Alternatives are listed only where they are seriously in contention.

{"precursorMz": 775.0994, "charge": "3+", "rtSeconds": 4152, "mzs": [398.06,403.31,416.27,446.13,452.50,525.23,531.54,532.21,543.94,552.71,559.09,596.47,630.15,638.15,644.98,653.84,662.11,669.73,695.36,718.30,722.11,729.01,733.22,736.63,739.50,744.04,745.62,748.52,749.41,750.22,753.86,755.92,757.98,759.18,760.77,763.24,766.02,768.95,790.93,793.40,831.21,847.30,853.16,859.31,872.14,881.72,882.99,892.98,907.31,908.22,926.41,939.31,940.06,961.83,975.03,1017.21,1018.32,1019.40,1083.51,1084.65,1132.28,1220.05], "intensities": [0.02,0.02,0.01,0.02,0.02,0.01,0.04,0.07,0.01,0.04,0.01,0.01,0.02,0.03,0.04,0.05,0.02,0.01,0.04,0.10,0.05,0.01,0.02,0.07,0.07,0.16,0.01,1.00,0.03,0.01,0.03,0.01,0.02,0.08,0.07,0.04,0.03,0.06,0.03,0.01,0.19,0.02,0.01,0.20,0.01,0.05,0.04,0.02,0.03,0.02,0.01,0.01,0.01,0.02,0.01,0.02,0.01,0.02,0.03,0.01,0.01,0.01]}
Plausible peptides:
#1 (tmt)-K(tmt)FAVAESDC(cam)NLAIALSR	90%
Modified residues: a TMT 6/10/11-plex tag on the N-terminus, a TMT 6/10/11-plex tag on K1 and carbamidomethylation on C9
Elemental formula: C96[13C]8H173N25[15N]2O30S
Monoisotopic mass: 2322.2771 Da
Matched intensity: 4%
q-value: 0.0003
Protein: RNA polymerase II-associated protein 3 (Rpap3, Q9D706)
Location: 183-199
Observed mass: 2322.276 Da
Residues whose order the peaks leave open: K1-A3, V4-D8, C9-N10, L11-A12, I13-R17
Assigned peaks:
mz,ion
403.31,b3++
653.84,b8++
790.93,b10++
882.99,b12++

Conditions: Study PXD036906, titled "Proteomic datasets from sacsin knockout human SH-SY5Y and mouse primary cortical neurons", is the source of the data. organism=Mus musculus. The enzyme used for digestion was trypsin. MS/MS fragmentation: CID. Fragment tolerance: 0.5 m/z.